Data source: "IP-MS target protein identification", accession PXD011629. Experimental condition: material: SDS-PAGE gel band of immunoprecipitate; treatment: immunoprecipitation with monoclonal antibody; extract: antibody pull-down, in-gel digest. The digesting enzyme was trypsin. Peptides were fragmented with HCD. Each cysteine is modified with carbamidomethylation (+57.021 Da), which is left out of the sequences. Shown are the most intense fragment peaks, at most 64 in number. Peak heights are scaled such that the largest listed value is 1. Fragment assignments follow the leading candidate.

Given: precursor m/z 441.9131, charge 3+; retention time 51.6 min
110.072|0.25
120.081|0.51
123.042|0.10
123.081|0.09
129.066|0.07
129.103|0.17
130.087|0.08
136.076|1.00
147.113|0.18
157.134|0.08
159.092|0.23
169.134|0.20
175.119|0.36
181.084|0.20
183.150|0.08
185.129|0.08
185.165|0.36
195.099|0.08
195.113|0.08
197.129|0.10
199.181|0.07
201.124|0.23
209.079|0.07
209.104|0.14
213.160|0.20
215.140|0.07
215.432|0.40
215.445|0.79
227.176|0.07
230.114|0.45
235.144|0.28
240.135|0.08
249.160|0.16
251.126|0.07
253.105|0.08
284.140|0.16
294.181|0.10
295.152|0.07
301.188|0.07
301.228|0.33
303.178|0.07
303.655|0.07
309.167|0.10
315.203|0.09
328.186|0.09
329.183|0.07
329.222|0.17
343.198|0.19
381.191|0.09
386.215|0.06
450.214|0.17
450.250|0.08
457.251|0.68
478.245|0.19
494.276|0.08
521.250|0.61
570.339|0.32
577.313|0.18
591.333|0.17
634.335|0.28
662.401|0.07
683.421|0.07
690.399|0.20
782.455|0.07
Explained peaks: 159.092 imm(W), 169.134 a2, 175.119 y1, 197.129 b2, 294.181 b3, 303.178 y2, 381.191 internal PPW, 386.215 y3-CH4SO, 450.214 y3, 457.251 y4-CH4SO, 478.245 internal PPPW, 494.276 internal PPWL, 521.250 y4, 570.339 y5-CH4SO, 577.313 b5, 591.333 internal PPPWL, 634.335 y5, 662.401 a6, 683.421 y6-CH4SO, 690.399 b6
Leading candidate: VPPPWLIAM[Oxidation]QR 99%
PTMs: oxidation on M9
Molecular formula: C62H98N16O14S
Theoretical neutral mass: 1322.7169 Da
Mass error: +0.4 ppm
Backbone bonds with an ion: 8 of 10
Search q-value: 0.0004
Order taken from the database: V1-P2, P4-W5